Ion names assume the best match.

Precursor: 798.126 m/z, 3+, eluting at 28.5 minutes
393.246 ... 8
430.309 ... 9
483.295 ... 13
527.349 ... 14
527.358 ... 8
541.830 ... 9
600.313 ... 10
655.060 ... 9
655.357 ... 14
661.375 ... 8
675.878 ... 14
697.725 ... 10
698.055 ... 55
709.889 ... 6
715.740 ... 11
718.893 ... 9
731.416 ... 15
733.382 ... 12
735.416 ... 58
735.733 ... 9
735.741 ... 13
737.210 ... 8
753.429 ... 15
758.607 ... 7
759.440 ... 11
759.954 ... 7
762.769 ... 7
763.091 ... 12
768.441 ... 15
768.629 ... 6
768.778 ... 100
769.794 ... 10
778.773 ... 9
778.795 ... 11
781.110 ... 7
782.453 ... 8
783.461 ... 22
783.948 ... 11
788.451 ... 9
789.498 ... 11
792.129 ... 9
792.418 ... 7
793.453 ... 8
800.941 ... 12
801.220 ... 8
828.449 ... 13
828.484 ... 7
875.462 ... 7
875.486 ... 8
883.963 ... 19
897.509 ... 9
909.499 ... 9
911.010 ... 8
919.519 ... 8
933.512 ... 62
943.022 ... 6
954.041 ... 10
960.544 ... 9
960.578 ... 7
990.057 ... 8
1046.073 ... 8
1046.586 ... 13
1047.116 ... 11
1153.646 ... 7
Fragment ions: 430.309 [y4]; 527.358 [y5]; 828.484 [y8]; 911.010 [y18 2+]; 960.544 [b8]; 718.893 [b13 2+]; 883.963 [b16 2+]; 933.512 [b17 2+]; 1046.073 [b19 2+]; 709.889 [b13-H2O 2+]; 875.462 [b16-NH3 2+]; 792.129 [parent-H2O 3+]
Top candidate: RTWKGAIFGGFKSKDSVPKLVA (0.90)
PTMs: none; Calculated monoisotopic mass: 2391.3427 Da; Intensity explained: 19%; Cleavages seen: 8 of 21; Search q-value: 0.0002; Protein match: Alcohol dehydrogenase 1 (Adh1, P00329); Position in protein: 313-334; Observed mass: 2391.356 Da

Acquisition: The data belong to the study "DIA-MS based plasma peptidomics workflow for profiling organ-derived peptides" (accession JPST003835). Taxonomy: Mus musculus. Conditions of this sample: material: liver; extract: endogenous peptide extract. The samples were not digested with a protease. Measured on timsTOF HT.